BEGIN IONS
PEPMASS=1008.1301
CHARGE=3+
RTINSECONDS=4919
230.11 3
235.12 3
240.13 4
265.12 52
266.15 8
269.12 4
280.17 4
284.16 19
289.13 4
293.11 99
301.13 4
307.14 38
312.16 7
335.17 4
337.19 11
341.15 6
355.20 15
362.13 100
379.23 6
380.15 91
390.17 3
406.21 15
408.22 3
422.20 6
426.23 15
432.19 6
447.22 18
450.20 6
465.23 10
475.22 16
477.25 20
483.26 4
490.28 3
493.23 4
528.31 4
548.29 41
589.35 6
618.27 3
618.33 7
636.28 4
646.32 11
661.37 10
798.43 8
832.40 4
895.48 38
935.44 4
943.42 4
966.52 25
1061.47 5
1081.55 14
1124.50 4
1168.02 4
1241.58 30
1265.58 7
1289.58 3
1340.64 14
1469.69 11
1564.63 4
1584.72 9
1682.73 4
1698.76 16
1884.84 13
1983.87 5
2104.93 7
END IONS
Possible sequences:
1) YESLPVSAAGYWNDEVC[Carbamidomethyl]DAPHIAAVC[Carbamidomethyl]K	0.99
Modifications: carbamidomethylation on C17 and carbamidomethylation on C26; Monoisotopic mass: 3021.3637 Da; Explained intensity: 84%; Backbone bonds with an ion: 19 of 26; Precursor neutral mass: 3021.368 Da
Annotated peaks: b3-H2O = 362.13; b2 = 293.11; b3 = 380.15; a2 = 265.12; y5 = 548.29; y8 = 895.48; y2 = 307.14; y11 = 1241.58; y9 = 966.52; y4 = 477.25; int PVS = 284.16; y15 = 1698.76; b4-H2O = 475.22; y3 = 406.21; int PVSAA = 426.23; int PVSA = 355.20; y10 = 1081.55; y12 = 1340.64; y16 = 1884.84; y13 = 1469.69; y6 = 661.37; a4 = 465.23; y14 = 1584.72; int PVS-H2O = 266.15; y7 = 798.43; y18 = 2104.93; y23 2+ = 1265.58; int PHIAAV = 589.35; y2-H2O = 289.13; int WN = 301.13; int PVSAAG = 483.26; b4 = 493.23; b15 = 1682.73; int SAA = 230.11; int PH = 235.12; int PHIAA = 490.28

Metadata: Proteolysis: trypsin. These spectra were measured on Q Exactive.